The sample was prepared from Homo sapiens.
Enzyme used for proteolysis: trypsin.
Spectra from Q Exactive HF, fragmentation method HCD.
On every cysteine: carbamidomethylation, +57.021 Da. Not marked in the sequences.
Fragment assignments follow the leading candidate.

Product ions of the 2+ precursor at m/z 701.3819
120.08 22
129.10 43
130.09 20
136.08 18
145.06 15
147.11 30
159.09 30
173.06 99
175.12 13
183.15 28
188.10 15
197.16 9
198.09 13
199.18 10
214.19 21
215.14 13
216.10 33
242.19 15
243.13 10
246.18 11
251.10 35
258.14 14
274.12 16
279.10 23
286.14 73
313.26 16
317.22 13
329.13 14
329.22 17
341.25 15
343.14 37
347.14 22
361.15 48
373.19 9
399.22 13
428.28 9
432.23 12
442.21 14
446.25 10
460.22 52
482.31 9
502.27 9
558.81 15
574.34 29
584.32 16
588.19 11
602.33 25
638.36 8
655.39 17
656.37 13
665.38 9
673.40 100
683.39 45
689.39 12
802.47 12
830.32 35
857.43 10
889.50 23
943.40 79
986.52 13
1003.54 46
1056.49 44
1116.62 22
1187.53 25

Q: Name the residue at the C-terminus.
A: K, that is, lysine.

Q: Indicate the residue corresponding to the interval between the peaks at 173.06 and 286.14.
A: A gap of 113.08 fits leucine or isoleucine (L/I), residue mass 113.08.

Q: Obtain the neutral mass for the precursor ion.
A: 1400.749 Da, the result of (m/z minus 1.00728) times 2.

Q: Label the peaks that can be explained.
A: 147.11 = y1 | 246.18 = y2 | 317.22 = y3 | 446.25 = y4 | 689.39 = y6 | 802.47 = y7 | 889.50 = y8 | 1003.54 = y9 | 502.27 = y9^2 | 1116.62 = y10 | 558.81 = y10^2 | 173.06 = b1 | 286.14 = b2 | 399.22 = b3 | 129.10 = y1-H2O | 130.09 = y1-NH3 | 986.52 = y9-NH3 | 145.06 = a1 | 258.14 = a2

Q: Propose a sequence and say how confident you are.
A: (+43.01)-EILNSLDKEAVK
How sure: 0.90
Could also be: n/a

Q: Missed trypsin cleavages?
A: Missed after K8; count 1.

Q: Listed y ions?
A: y1, y2, y3, y4, y6, y7, y8, y9 and y10.